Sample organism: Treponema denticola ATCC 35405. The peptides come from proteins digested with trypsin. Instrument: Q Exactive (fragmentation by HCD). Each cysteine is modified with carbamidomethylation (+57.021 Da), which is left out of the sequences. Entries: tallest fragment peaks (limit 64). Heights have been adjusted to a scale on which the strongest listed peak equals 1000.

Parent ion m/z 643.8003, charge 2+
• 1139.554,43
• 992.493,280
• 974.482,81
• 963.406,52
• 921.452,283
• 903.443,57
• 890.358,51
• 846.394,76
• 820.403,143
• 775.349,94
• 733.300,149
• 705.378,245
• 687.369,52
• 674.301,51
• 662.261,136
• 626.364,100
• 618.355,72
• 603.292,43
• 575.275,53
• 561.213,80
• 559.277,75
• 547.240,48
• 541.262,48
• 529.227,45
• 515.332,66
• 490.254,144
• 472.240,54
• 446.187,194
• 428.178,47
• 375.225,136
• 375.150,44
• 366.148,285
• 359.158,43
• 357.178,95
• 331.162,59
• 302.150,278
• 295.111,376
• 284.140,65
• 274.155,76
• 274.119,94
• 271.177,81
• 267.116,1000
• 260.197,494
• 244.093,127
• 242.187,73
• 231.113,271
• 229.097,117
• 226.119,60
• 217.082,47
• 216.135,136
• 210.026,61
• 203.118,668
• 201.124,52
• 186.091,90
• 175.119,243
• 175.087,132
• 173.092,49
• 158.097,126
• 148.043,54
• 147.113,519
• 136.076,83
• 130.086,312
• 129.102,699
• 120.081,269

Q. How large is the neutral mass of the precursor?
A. From (m/z − 1.00728) × 2 we get 1285.586 Da.

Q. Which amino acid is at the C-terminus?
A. Lysine (K)

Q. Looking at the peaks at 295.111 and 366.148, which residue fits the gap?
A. Between the peaks lies a gap of 71.037, matching alanine (A), for which the residue mass is 71.037.

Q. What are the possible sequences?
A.
1) M[Oxidation]FATDSKDDLK - 0.99

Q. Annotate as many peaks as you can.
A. 120.081 [immonium F], 129.102 [y1-H2O], 130.086 [y1-NH3], 147.113 [y1], 173.092 [int(AT)], 216.135 [int(SK)], 217.082 [int(TD)], 231.113 [b2-CH4SO], 242.187 [y2-H2O], 260.197 [y2], 267.116 [a2], 295.111 [b2], 302.150 [b3-CH4SO], 331.162 [int(DSK)], 359.158 [int(KDD)], 366.148 [b3], 375.150 [int(ATDS)], 375.225 [y3], 446.187 [int(DSKD)], 472.240 [y4-H2O], 490.254 [y4], 687.369 [y6-H2O], 705.378 [y6], 820.403 [y7], 903.443 [y8-H2O], 921.452 [y8], 963.406 [b9-CH4SO], 974.482 [y9-H2O], 992.493 [y9], 1139.554 [y10]

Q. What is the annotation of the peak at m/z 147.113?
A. m/z 147.113: y1, the last residue (K), charge 1+.

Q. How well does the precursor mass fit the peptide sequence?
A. The calculated m/z equals 643.8003; accordingly, the error equals 0.0 ppm.

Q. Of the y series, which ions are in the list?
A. y1, y2, y3, y4, y6, y7, y8, y9 and y10.

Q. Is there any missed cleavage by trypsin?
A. 1 (after K7).